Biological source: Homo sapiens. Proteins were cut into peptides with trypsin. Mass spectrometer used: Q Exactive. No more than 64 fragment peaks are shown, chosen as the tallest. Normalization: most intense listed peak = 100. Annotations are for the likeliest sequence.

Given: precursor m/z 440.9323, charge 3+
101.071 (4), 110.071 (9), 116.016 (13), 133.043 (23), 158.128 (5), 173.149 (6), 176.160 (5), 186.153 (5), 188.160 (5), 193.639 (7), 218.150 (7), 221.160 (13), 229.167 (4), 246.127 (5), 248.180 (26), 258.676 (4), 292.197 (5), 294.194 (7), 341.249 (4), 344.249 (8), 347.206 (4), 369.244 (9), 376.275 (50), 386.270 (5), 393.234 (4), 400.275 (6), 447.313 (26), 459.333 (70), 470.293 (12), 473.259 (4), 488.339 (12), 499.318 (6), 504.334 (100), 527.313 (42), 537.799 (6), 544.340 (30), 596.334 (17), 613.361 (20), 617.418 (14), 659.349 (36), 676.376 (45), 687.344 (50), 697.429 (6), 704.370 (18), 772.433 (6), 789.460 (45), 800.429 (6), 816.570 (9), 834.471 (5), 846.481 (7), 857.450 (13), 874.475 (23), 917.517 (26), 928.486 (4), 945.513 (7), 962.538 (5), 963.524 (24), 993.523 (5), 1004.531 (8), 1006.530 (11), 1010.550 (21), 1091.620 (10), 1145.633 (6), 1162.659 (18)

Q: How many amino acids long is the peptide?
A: A total of 8 residues.

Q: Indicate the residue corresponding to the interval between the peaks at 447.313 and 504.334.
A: The gap comes to 57.021. The residue that fits is glycine (G), residue mass 57.021.

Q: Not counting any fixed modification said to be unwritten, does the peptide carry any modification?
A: Yes, it is modified: a TMT 6/10/11-plex tag on the N-terminus, carbamidomethylation on C4 and a TMT 6/10/11-plex tag on K8.

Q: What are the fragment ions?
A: 376.28 [y1] | 447.31 [y2] | 504.33 [y3] | 617.42 [y4] | 834.47 [y6] | 386.27 [b1] | 193.64 [b1++] | 544.34 [b3] | 704.37 [b4] | 874.48 [b6] | 945.51 [b7] | 473.26 [b7++] | 470.29 [b2-NH3] | 527.31 [b3-NH3] | 687.34 [b4-NH3] | 800.43 [b5-NH3] | 857.45 [b6-NH3] | 928.49 [b7-NH3] | 676.38 [a4] | 846.48 [a6] | 917.52 [a7] | 133.04 [C(cam) immonium]

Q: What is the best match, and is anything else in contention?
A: [+229.1629]-RTGC[+57.0215]IGAK[+229.1629]
Probability: 99%